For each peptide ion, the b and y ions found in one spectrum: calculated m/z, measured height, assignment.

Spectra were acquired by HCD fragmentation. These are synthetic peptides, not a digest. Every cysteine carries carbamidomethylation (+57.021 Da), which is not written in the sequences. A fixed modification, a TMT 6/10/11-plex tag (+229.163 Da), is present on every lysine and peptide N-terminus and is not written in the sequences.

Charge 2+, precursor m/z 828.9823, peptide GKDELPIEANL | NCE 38
- 132.102,1 <y1>
- 246.145,10 <y2>
- 287.192,2 <b1>
- 317.182,1 <y3>
- 446.225,1 <y4>
- 501.305,100 <b5^2>
- 549.832,76 <b6^2>
- 606.374,62 <b7^2>
- 644.450,3 <b2>
- 656.361,5 <y6>
- 670.895,98 <b8^2>
- 706.414,31 <b9^2>
- 759.477,23 <b3>
- 763.435,14 <b10^2>
- 888.519,28 <b4>
- 1001.603,27 <b5>
- 1098.656,4 <b6>
- 1211.740,5 <b7>
- 1340.783,5 <b8>
- 1411.820,1 <b9>

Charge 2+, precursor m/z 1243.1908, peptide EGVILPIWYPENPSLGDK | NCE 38
- 359.213,14 <b1>
- 376.276,54 <y1>
- 416.234,28 <b2>
- 491.303,6 <y2>
- 515.303,100 <b3>
- 548.324,23 <y3>
- 628.387,98 <b4>
- 661.408,8 <y4>
- 741.471,63 <b5>
- 748.440,3 <y5>
- 838.524,5 <b6>
- 845.493,30 <y6>
- 951.608,11 <b7>
- 959.536,8 <y7>
- 1088.578,1 <y8>
- 1137.687,4 <b8>
- 1185.631,23 <y9>
- 1300.750,3 <b9>
- 1348.695,4 <y10>
- 1534.774,1 <y11>
- 1744.911,1 <y13>

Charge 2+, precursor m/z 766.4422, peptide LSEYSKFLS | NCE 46
- 343.254,62 <b1>
- 430.286,51 <b2>
- 559.329,100 <b3>
- 583.845,8 <b6^2>
- 657.379,4 <b7^2>
- 722.392,50 <b4>
- 723.460,12 <y4>
- 809.424,32 <b5>
- 810.492,11 <y5>
- 973.556,8 <y6>
- 1102.598,3 <y7>
- 1189.630,4 <y8>

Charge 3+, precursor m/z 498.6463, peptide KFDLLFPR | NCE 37
- 175.119,17 <y1>
- 272.172,12 <y2>
- 294.218,9 <b1^2>
- 367.752,3 <b2^2>
- 419.240,7 <y3>
- 425.265,100 <b3^2>
- 481.807,42 <b4^2>
- 532.324,8 <y4>
- 538.349,53 <b5^2>
- 611.884,17 <b6^2>
- 645.408,36 <y5>
- 760.435,4 <y6>
- 849.523,1 <b3>
- 907.504,6 <y7>
- 962.608,2 <b4>
- 1075.692,2 <b5>

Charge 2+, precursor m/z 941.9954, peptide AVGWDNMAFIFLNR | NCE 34
- 175.119,37 <y1>
- 289.162,13 <y2>
- 301.207,100 <b1>
- 400.276,79 <b2>
- 402.246,12 <y3>
- 457.297,34 <b3>
- 549.314,24 <y4>
- 643.377,15 <b4>
- 662.398,11 <y5>
- 758.403,71 <b5>
- 809.467,10 <y6>
- 872.446,19 <b6>
- 880.504,14 <y7>
- 1003.487,13 <b7>
- 1011.544,7 <y8>
- 1074.524,27 <b8>
- 1125.587,53 <y9>
- 1221.592,20 <b9>
- 1240.614,14 <y10>
- 1334.677,12 <b10>
- 1426.694,6 <y11>
- 1481.745,4 <b11>
- 1483.715,19 <y12>
- 1582.783,11 <y13>

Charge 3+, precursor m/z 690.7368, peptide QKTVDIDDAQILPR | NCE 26
- 175.119,7 <y1>
- 272.172,9 <y2>
- 385.256,5 <y3>
- 408.771,9 <b3^2>
- 458.305,28 <b4^2>
- 515.818,100 <b5^2>
- 572.361,11 <b6^2>
- 629.874,39 <b7^2>
- 678.362,4 <y12^2>
- 687.387,74 <b8^2>
- 697.436,40 <y6>
- 722.906,9 <b9^2>
- 786.935,30 <b10^2>
- 812.462,19 <y7>
- 843.477,21 <b11^2>
- 856.991,9 <y13^2>
- 900.019,14 <b12^2>
- 927.489,7 <y8>
- 1040.573,35 <y9>
- 1155.600,12 <y10>

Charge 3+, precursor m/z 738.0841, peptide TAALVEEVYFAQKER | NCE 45
- 175.119,26 <y1>
- 304.162,4 <y2>
- 331.218,25 <b1>
- 402.255,100 <b2>
- 430.761,1 <y5^2>
- 473.292,82 <b3>
- 504.295,3 <y6^2>
- 585.827,3 <y7^2>
- 586.376,90 <b4>
- 635.361,2 <y8^2>
- 661.419,3 <y3>
- 685.445,43 <b5>
- 699.883,1 <y9^2>
- 789.478,4 <y4>
- 814.487,37 <b6>
- 860.515,14 <y5>
- 943.530,31 <b7>
- 1007.584,14 <y6>
- 1042.598,7 <b8>
- 1170.647,17 <y7>
- 1205.661,2 <b9>
- 1269.715,7 <y8>
- 1398.758,5 <y9>
- 1527.800,8 <y10>
- 1626.869,4 <y11>

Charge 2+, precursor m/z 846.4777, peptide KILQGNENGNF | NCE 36
- 166.086,9 <y1>
- 280.129,6 <y2>
- 499.842,31 <b5^2>
- 556.863,87 <b6^2>
- 587.428,100 <b1>
- 621.385,85 <b7^2>
- 678.406,73 <b8^2>
- 700.512,59 <b2>
- 706.917,41 <b9^2>
- 763.938,32 <b10^2>
- 813.596,53 <b3>
- 941.655,52 <b4>
- 998.676,19 <b5>
- 1112.719,35 <b6>
- 1241.762,15 <b7>
- 1412.826,5 <b9>

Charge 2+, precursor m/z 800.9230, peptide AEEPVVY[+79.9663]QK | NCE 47
- 301.207,81 <b1>
- 376.276,47 <y1>
- 430.250,100 <b2>
- 504.334,19 <y2>
- 559.292,60 <b3>
- 656.345,30 <b4>
- 747.364,9 <y3>
- 755.414,25 <b5>
- 846.432,6 <y4>
- 854.482,9 <b6>
- 1042.554,4 <y6>

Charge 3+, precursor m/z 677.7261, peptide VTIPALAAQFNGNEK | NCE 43
- 329.239,12 <b1>
- 376.276,31 <y1>
- 430.286,32 <b2>
- 505.318,14 <y2>
- 543.370,67 <b3>
- 619.361,8 <y3>
- 640.423,4 <b4>
- 676.383,18 <y4>
- 711.460,100 <b5>
- 790.426,14 <y5>
- 824.544,19 <b6>
- 895.581,8 <b7>
- 937.494,9 <y6>
- 966.619,4 <b8>
- 1065.553,2 <y7>

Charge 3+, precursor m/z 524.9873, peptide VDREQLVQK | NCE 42
- 252.671,3 <y2^2>
- 300.687,17 <b3^2>
- 329.239,13 <b1>
- 376.276,78 <y1>
- 429.238,28 <b5^2>
- 444.266,44 <b2>
- 485.780,21 <b6^2>
- 504.334,100 <y2>
- 535.314,19 <b7^2>
- 565.348,27 <y7^2>
- 599.343,14 <b8^2>
- 600.367,7 <b3>
- 603.403,61 <y3>
- 622.862,9 <y8^2>
- 716.487,21 <y4>
- 729.409,27 <b4>
- 844.545,7 <y5>
- 857.468,5 <b5>
- 970.552,13 <b6>
- 973.588,11 <y6>
- 1069.620,11 <b7>
- 1197.679,6 <b8>